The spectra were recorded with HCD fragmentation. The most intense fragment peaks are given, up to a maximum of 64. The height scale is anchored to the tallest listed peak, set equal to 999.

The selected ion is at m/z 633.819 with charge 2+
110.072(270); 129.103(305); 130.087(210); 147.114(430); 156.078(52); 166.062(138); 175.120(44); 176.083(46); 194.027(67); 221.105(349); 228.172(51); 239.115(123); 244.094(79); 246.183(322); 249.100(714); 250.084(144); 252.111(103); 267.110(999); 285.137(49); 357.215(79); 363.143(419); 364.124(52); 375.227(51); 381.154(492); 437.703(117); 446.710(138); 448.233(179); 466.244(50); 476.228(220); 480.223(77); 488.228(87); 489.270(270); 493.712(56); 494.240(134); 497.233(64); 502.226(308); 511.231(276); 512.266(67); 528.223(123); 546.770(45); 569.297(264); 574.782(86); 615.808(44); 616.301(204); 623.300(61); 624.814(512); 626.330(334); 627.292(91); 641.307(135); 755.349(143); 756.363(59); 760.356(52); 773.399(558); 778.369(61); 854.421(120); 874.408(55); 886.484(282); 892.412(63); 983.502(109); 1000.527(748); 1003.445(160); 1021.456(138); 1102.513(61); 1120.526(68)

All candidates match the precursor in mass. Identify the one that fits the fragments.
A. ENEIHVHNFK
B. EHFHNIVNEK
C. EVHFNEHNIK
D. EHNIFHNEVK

EHNIFHNEVK (D). The number of matched b and y ions is 5 for A, 7 for B, 4 for C and 19 for D.

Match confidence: 99%
Annotation:
  110.072 imm(H)
  129.103 y1-H2O+
  130.087 y1-NH3+
  147.114 y1+
  228.172 y2-H2O+
  239.115 a2+
  244.094 NE internal
  246.183 y2+
  249.100 b2-H2O+
  252.111 HN internal
  267.110 b2+
  285.137 FH internal
  357.215 y3-H2O+
  363.143 b3-H2O+
  364.124 b3-NH3+
  375.227 y3+
  381.154 b3+
  437.703 b7-H2O++
  446.710 b7++
  466.244 a4+
  476.228 b4-H2O+
  480.223 HNEV internal
  489.270 y4+
  494.240 b4+
  502.226 b8-H2O++
  511.231 b8++
  512.266 HNIF internal
  528.223 FHNE internal
  569.297 y9++
  623.300 b5-H2O+
  624.814 parent-H2O++
  626.330 y5+
  641.307 b5+
  760.356 b6-H2O+
  773.399 y6+
  778.369 b6+
  874.408 b7-H2O+
  886.484 y7+
  892.412 b7+
  983.502 y8-NH3+
  1000.527 y8+
  1003.445 b8-H2O+
  1021.456 b8+
  1102.513 b9-H2O+
  1120.526 b9+